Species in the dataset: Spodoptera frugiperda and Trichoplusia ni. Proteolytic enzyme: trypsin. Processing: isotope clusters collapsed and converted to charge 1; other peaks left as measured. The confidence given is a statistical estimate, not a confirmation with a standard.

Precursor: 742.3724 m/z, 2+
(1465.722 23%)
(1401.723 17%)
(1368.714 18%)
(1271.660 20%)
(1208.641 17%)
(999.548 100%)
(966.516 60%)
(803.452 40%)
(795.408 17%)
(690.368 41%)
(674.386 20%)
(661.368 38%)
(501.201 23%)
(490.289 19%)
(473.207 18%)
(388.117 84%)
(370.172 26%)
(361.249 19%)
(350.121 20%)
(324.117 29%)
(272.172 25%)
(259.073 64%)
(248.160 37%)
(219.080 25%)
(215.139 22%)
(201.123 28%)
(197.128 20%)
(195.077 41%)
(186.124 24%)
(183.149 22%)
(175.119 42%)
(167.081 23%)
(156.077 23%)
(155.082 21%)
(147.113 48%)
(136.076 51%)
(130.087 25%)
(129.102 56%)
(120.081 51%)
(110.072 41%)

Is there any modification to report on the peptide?
Yes. Modification entry: oxidation on M2.

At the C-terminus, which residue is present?
That is lysine (K).

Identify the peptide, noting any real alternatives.
#1 QM[Oxidation]EIYLAEELTK (99%)

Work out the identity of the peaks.
147.113 y1, 248.160 y2, 361.249 y3, 490.289 y4, 690.368 y6, 803.452 y7, 966.516 y8, 1208.641 y10, 129.102 y1-H2O, 130.087 y1-NH3, 259.073 b2-NH3, 388.117 b3-NH3, 501.201 b4-NH3, 136.076 imm. Y

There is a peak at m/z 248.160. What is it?
At m/z 248.160 the ion is y2, which denotes the last 2 residues (TK), charge 1+.

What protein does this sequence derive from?
RNA helicase (LOC118273943, A0A9R0DBL2, Spodoptera frugiperda), residues 25 to 36 (shared; other genes: 1).